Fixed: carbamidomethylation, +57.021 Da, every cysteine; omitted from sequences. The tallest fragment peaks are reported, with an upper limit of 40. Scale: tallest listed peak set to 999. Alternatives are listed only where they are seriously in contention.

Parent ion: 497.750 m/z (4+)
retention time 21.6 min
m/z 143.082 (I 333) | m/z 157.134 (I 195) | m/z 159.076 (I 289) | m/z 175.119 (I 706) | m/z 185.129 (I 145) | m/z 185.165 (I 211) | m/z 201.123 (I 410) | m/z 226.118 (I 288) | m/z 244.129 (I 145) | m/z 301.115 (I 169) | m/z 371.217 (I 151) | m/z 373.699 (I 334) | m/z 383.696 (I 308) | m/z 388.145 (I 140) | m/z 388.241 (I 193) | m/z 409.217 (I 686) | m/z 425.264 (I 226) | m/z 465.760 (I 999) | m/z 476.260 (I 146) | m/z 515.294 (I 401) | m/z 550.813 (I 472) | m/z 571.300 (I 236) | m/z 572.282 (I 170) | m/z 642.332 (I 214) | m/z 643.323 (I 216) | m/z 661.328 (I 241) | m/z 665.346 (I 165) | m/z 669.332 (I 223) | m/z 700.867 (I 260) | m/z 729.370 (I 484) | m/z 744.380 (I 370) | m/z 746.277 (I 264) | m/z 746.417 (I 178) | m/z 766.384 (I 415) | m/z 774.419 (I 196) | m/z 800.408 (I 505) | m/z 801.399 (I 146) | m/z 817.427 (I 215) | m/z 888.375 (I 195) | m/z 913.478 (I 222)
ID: AADDKSANDAVLASAAEGRR
Confidence in the match: confident, 99%
Modified residues: none | Formula: C79H134N28O32 | Monoisotopic mass: 1986.9719 Da | Matched intensity: 69% | Taxon: Madurella mycetomatis | Precursor neutral mass: 1986.971 Da | Order not shown by the fragments: D3-K5, N8-D9, S14-E17, G18-R19
Identified fragments: 143.082 b2, 157.134 int LA-CO, 159.076 int SA, 175.119 y1, 185.129 int LA, 244.129 int DK, 301.115 int AND, 371.217 y3-NH3, 373.699 y7++, 388.145 int SAND, 388.241 y3, 409.217 y8++, 465.760 y9++, 515.294 y10++, 550.813 y11++, 571.300 y5-NH3, 642.332 y6-NH3, 665.346 y13++, 700.867 y14++, 729.370 y7-NH3, 744.380 y15++, 800.408 y8-NH3, 817.427 y8, 888.375 b9, 913.478 y9-NH3

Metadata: The specimen is from Madurella mycetomatis. The sample: strain: MM55; material: mycelia; treatment: iron limitation; time: 7 days; medium: iron-deplete yeast nitrogen base with glucose and glutamine, pH 6.5; extract: SDS lysate, FASP tryptic digest. The peptides come from proteins digested with trypsin. Setup: Q Exactive, HCD.